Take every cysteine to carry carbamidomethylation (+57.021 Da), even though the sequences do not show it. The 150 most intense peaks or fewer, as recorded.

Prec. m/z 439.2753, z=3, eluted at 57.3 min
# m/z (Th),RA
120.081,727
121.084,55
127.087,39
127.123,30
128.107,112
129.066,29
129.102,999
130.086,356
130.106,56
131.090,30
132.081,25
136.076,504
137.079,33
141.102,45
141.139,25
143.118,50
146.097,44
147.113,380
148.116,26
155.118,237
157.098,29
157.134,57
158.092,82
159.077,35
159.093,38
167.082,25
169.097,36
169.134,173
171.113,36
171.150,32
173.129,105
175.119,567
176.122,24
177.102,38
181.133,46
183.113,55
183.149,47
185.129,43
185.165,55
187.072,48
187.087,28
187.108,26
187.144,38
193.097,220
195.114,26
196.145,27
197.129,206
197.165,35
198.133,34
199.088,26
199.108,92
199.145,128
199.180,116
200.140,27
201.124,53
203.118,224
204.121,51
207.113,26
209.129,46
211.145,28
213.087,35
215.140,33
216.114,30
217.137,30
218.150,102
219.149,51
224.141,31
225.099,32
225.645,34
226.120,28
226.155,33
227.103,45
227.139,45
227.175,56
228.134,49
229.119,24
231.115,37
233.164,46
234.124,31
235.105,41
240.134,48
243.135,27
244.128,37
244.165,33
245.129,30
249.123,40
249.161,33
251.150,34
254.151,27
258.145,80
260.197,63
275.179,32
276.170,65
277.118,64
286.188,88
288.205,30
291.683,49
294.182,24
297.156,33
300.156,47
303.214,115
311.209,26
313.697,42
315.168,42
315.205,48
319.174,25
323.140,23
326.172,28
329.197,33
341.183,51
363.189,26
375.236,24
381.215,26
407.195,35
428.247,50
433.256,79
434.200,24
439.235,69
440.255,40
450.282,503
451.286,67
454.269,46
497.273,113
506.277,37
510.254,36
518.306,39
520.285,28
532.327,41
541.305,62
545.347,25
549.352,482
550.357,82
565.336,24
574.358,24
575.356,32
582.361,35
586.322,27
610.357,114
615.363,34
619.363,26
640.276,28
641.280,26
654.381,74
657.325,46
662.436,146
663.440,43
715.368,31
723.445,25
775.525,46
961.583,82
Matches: {"(+26.02)-TVKGELLVFKR": 0.45}
Measured neutral mass: 1314.804 Da
Fragment assignments:
  120.081 immonium F
  121.084 immonium F iso1
  158.092 y1-NH3
  175.119 y1
  176.122 y1 iso1
  199.145 a2
  209.129 b2-H2O
  225.645 y3 2+
  227.139 b2
  275.179 y4 2+
  286.188 y2-NH3
  297.156 int. KGE-H2O
  300.156 int. GEL
  303.214 y2
  315.168 int. KGE
  375.236 int. VFK
  428.247 int. KGEL
  433.256 y3-NH3
  450.282 y3
  451.286 y3 iso1
  532.327 y4-NH3
  545.347 y9 2+
  549.352 y4
  550.357 y4 iso1
  654.381 b6
  662.436 y5
  663.440 y5 iso1
  775.525 y6
  961.583 y8

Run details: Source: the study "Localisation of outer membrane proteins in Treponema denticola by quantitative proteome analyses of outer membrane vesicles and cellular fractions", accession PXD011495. Organism(s): Treponema denticola ATCC 35405. Experimental condition: strain: ATCC 35405. The proteins underwent trypsin digestion. For these measurements the instrument was Q Exactive.